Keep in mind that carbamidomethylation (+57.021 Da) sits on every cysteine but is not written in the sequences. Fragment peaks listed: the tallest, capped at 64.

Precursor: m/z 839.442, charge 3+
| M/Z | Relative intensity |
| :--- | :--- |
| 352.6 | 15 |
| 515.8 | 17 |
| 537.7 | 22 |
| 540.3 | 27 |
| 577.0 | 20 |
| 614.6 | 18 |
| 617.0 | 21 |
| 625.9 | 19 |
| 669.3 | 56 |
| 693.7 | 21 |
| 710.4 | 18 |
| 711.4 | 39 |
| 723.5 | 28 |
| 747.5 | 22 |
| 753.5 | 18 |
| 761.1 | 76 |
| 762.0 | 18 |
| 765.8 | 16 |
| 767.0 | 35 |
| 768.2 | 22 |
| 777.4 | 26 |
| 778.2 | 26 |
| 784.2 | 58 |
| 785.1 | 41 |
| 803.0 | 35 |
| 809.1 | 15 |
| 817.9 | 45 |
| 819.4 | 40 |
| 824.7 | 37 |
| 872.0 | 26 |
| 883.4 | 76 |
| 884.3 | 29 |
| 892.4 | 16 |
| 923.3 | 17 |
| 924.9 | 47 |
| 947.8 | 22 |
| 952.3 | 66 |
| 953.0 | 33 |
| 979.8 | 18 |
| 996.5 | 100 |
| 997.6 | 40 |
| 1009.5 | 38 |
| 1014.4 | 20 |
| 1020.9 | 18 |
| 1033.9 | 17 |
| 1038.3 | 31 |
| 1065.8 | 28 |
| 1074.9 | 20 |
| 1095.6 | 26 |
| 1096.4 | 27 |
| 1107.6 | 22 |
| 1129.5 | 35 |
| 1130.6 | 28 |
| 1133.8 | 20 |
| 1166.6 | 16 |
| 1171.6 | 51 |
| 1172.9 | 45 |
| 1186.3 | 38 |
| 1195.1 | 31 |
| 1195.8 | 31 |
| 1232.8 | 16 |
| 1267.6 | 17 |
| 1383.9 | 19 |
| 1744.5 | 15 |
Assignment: KLQEDGLLSNVSHVIVDEVHER
Estimated confidence: very strong
Mods: none; Share of listed intensity explained: 48%; Bond coverage: 13 of 21; Source protein: ATP-dependent RNA helicase DHX29 (DHX29, Q7Z478); Location: 686-707; Measured neutral mass: 2515.304 Da
Explained peaks:
* 540.3 = y4+
* 669.3 = y5+ +E
* 784.2 = y6+ +D
* 883.4 = y7+ +V
* 996.5 = y8+ +I
* 1095.6 = y9+ +V
* 767.0 = y13++
* 923.3 = y16++ +LLS
* 952.3 = y17++ +G
* 1009.5 = y18++ +D
* 1195.1 = y21++ +LQE
* 711.4 = b13++
* 761.1 = b14++ +V
* 817.9 = b15++ +I
* 924.9 = b17++ +VD
* 1038.3 = b19++ +EV
* 1171.6 = b21++ +HE
* 1267.6 = b12-NH3+
* 617.0 = y10++ or b17+++
* 710.4 = y12++ or y19-H2O+++
* 884.3 = y7+ iso1
* 997.6 = y8+ iso1

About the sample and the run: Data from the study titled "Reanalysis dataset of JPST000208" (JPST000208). organism=Homo sapiens. Sample conditions: material: cultured cells; health: colorectal cancer; mixed cell lines: SW480 (non-metastatic) and SW620 (metastatic). Peptides were produced with trypsin as the protease. The peptides were measured on LTQ Orbitrap Velos. The fragment scans are low resolution (about ±0.5 m/z).